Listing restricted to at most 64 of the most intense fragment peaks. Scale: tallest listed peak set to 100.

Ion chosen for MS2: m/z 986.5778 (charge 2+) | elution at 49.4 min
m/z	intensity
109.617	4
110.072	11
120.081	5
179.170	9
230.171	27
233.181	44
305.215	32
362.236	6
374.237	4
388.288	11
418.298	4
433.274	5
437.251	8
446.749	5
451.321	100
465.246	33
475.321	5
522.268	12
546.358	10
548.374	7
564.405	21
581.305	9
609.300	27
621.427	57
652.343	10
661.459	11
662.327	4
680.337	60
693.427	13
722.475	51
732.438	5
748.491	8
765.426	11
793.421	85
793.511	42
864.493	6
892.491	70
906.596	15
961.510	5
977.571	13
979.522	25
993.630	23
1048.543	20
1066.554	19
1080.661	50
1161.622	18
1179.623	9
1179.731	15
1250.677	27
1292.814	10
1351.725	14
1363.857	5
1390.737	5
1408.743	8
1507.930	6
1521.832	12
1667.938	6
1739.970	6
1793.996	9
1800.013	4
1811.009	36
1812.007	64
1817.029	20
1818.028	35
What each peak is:
| m/z | ion |
|---|---|
| 451.321 | y1 +K(+304.21) |
| 564.405 | y2 +L |
| 621.427 | y3 +G |
| 722.475 | y4 +T |
| 793.511 | y5 +A |
| 906.596 | y6 +L |
| 993.630 | y7 +S |
| 1080.661 | y8 +S |
| 1179.731 | y9 +V |
| 1292.814 | y10 +L |
| 1363.857 | y11 +A |
| 465.246 | b1 +(+304.21)-C(+57.02) |
| 522.268 | b2 +G |
| 609.300 | b3 +S |
| 680.337 | b4 +A |
| 793.421 | b5 +L |
| 892.491 | b6 +V |
| 979.522 | b7 +S |
| 1066.554 | b8 +S |
| 1250.677 | b10 +LA |
| 1351.725 | b11 +T |
| 1408.743 | b12 +G |
| 1521.832 | b13 +L |
| 662.327 | b4-H2O |
| 961.510 | b7-H2O |
| 1048.543 | b8-H2O |
| 1161.622 | b9-H2O |
| 1390.737 | b12-H2O |
| 437.251 | a1 |
| 581.305 | a3 |
| 652.343 | a4 |
| 765.426 | a5 |
| 864.493 | a6 |
| 977.571 | precursor-H2O^2+ |
| 305.215 | whole tag |
ID: (+304.21)-C(+57.02)GSALVSSLATGLK(+304.21), 99%
PTMs: a TMTpro tag on the N-terminus, carbamidomethylation on C1 and a TMTpro tag on K14 | Elemental formula: C73[13C]14H152N18[15N]4O26S | Precursor mass error: +4.6 ppm | Explained intensity: 70% | Cleavages seen: 13 of 13 | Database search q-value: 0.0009 | Taxon: Homo sapiens | Residues the ladder does not order: none

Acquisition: Sample from Homo sapiens. Recorded for this sample: material: cells; health: childhood B cell precursor acute lymphoblastic leukemia; extract: soluble protein after heat treatment; fraction: 56. Proteins were proteolysed with trypsin. MS2 spectra: HCD, acquired on Q Exactive HF.